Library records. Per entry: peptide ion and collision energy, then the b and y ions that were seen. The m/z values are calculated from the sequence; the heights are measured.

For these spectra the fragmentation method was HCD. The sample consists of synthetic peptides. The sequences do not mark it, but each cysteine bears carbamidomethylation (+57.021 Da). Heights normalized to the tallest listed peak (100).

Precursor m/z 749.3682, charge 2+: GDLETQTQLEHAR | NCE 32
173.056 2 b2
175.119 15 y1
246.156 22 y2
286.140 37 b3
383.215 40 y3
415.182 13 b4
427.728 2 y7²⁺
491.757 3 y8²⁺
512.258 39 y4
516.230 14 b5
542.281 33 y9²⁺
606.802 14 y10²⁺
625.342 38 y5
644.289 6 b6
663.344 18 y11²⁺
745.336 3 b7
753.400 37 y6
854.448 100 y7
982.506 63 y8
1083.554 91 y9
1212.597 25 y10

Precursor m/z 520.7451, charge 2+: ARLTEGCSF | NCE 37
166.086 100 y1
228.146 8 b2
253.118 43 y2
442.277 14 b4
571.320 39 b5
628.341 52 b6
788.372 32 b7
875.404 16 b8

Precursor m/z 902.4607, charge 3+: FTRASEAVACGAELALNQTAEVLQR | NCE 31
175.119 30 y1
303.178 28 y2
382.190 4 b7²⁺
405.224 3 b3
416.262 57 y3
431.725 9 b8²⁺
467.243 8 b9²⁺
472.762 3 y8²⁺
476.262 10 b4
515.330 40 y4
563.294 5 b5
575.769 20 b11²⁺
586.325 4 y10²⁺
611.288 22 b12²⁺
644.373 31 y5
675.809 52 b13²⁺
692.336 13 b6
715.410 58 y6
732.351 16 b14²⁺
763.373 22 b7
767.870 7 b15²⁺
816.457 75 y7
862.442 62 b8
933.479 59 b9
944.516 45 y8
1058.559 100 y9
1093.510 23 b10
1150.531 11 b11
1171.643 66 y10
1221.568 15 b12
1242.680 52 y11
1350.611 38 b13
1355.764 16 y12
1463.695 12 b14
1484.807 8 y13
1534.732 17 b15
1647.816 9 b16

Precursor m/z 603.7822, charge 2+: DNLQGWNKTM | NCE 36
150.058 22 y1
230.077 100 b2
251.106 16 y2
343.161 21 b3
379.201 11 y3
432.705 1 y7²⁺
471.220 1 b4
489.247 1 y8²⁺
493.244 6 y4
528.241 2 b5
679.323 2 y5
714.321 1 b6
736.345 9 y6
864.403 2 y7
977.487 2 y8
1057.506 1 b9

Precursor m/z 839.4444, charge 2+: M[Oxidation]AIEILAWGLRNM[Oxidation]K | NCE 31
147.113 11 y1
219.080 57 b2
332.164 100 b3
408.191 5 y3
461.206 73 b4
564.292 9 y4
574.291 35 b5
609.345 4 y10²⁺
687.375 10 b6
730.408 14 y12²⁺
734.398 63 y6
758.412 10 b7
920.477 60 y7
991.514 79 y8
1104.598 61 y9
1217.682 23 y10
1346.725 33 y11

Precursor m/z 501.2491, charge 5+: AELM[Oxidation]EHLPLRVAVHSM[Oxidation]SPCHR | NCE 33
156.593 3 y2²⁺
175.119 62 y1
201.087 81 b2
285.134 33 y4²⁺
312.178 18 y2
328.650 8 y5²⁺
445.684 39 y7²⁺
472.209 15 y3
514.213 21 y8²⁺
525.768 8 b9²⁺
554.949 91 y14³⁺
569.261 100 y4
592.643 52 y15³⁺
616.315 11 b16³⁺
638.330 50 y16³⁺
653.353 9 b11²⁺
656.293 72 y5
681.344 66 y17³⁺
730.356 35 y18³⁺
731.020 24 b19³⁺
803.329 13 y6
831.919 54 y14²⁺
888.461 16 y15²⁺
890.361 23 y7

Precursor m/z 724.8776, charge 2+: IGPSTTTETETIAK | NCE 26
147.113 3 y1
171.113 3 b2
218.150 6 y2
268.166 1 b3
331.234 2 y3
355.198 2 b4
432.282 3 y4
456.245 2 b5
547.782 1 y10²⁺
557.293 1 b6
561.324 1 y5
591.298 1 y11²⁺
639.825 100 y12²⁺
658.341 1 b7
662.372 5 y6
668.336 41 y13²⁺
787.383 1 b8
791.415 5 y7
888.431 1 b9
892.462 11 y8
993.510 14 y9
1017.474 1 b10
1094.558 10 y10
1118.521 1 b11
1181.590 6 y11
1231.605 1 b12
1278.642 2 y12
1302.642 1 b13
1335.664 4 y13